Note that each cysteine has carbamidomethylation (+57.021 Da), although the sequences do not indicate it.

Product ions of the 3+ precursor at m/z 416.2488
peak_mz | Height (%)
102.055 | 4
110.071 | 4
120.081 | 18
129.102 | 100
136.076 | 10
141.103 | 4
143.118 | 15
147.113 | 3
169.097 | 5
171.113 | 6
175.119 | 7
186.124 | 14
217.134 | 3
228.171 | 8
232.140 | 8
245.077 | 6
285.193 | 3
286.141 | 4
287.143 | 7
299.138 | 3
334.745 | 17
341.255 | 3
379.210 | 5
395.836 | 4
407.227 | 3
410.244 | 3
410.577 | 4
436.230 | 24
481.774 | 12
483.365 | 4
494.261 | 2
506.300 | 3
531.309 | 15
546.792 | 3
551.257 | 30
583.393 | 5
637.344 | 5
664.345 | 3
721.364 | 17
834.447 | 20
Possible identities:
1) GKVKIGIN[Deamidated]GFGR	near certain
Modifications: deamidation on N8
Elemental formula: C56H95N17O15
Calculated mass: 1245.7194 Da
Precursor mass error: +4.2 ppm
Explained intensity: 56%
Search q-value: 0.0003
Fragment ions: 120.081 immonium F, 143.118 internal-IG-CO, 169.097 b2-NH3, 171.113 internal-IG, 175.119 y1, 186.124 b2, 228.171 internal-KV, 232.140 y2, 285.193 b3, 286.141 internal-GIN[Deamidated], 341.255 internal-VKI, 379.210 y3, 410.244 p-H2O+++, 410.577 p-H2O+++ iso1, 436.230 y4, 481.774 y9++, 531.309 y10++, 551.257 y5, 583.393 b6, 664.345 y6, 721.364 y7, 834.447 y8

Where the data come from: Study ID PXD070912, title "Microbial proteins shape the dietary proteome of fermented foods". Sample conditions: material: tempeh; extract: SDS lysate, S-Trap tryptic peptides. The protease used was trypsin. Mass spectrometer: Orbitrap Exploris 480. Fragmentation method: HCD.